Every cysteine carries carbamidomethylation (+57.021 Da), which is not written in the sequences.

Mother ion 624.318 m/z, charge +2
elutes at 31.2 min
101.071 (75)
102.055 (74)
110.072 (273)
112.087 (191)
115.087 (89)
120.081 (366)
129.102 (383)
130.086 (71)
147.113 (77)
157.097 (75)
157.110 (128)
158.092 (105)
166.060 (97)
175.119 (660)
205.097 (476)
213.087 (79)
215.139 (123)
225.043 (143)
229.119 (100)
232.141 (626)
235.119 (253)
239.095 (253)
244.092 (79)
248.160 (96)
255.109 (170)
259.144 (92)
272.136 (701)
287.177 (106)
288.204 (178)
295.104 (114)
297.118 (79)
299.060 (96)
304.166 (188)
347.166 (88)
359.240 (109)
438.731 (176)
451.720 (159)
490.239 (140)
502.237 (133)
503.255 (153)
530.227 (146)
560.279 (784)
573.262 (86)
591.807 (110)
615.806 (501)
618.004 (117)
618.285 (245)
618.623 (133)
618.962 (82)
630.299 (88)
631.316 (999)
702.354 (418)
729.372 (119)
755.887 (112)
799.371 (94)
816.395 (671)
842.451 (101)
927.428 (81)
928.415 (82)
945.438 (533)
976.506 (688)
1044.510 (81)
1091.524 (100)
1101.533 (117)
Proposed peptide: RDPNFVLCAR [confident]
Modified residues: only the fixed ones; Elemental formula: C53H86N18O15S; Share of listed intensity explained: 28%; Protein's organism: Frankia alni
Fragment assignments:
101.071 (75) (?)
102.055 (74) (?)
110.072 (273) (?)
112.087 (191) (imm(R-NH3))
115.087 (89) (?)
120.081 (366) (imm(F))
129.102 (383) (?)
130.086 (71) (?)
147.113 (77) (?)
157.097 (75) (?)
157.110 (128) (y1-H2O)
158.092 (105) (y1-NH3)
166.060 (97) (?)
175.119 (660) (y1)
205.097 (476) (?)
213.087 (79) (?)
215.139 (123) (?)
225.043 (143) (?)
229.119 (100) (?)
232.141 (626) (?)
235.119 (253) (?)
239.095 (253) (?)
244.092 (79) (?)
248.160 (96) (?)
255.109 (170) (b2-NH3)
259.144 (92) (?)
272.136 (701) (b2)
287.177 (106) (?)
288.204 (178) (?)
295.104 (114) (?)
297.118 (79) (?)
299.060 (96) (?)
304.166 (188) (?)
347.166 (88) (?)
359.240 (109) (?)
438.731 (176) (?)
451.720 (159) (?)
490.239 (140) (?)
502.237 (133) (?)
503.255 (153) (?)
530.227 (146) (?)
560.279 (784) (?)
573.262 (86) (?)
591.807 (110) (?)
615.806 (501) (parent-NH3^2)
618.004 (117) (?)
618.285 (245) (?)
618.623 (133) (?)
618.962 (82) (?)
630.299 (88) (b5)
631.316 (999) (?)
702.354 (418) (?)
729.372 (119) (b6)
755.887 (112) (?)
799.371 (94) (?)
816.395 (671) (?)
842.451 (101) (b7)
927.428 (81) (?)
928.415 (82) (?)
945.438 (533) (?)
976.506 (688) (y8)
1044.510 (81) (?)
1091.524 (100) (y9)
1101.533 (117) (?)
Probably mixed in: FGVENAAGGVDGR [z=2] - b2 205.097, y2 232.141, b3 304.166, y3 347.166, y5 503.255, y6 560.279, b6 618.285, y7 631.316, y8 702.354, y9 816.395, y10 945.438, y11 1044.510, y12 1101.533

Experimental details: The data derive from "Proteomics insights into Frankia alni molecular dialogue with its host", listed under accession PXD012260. The sample derives from Frankia alni ACN14a. Conditions of this sample: strain: ACN14a. The digesting enzyme was trypsin. Run on Q Exactive.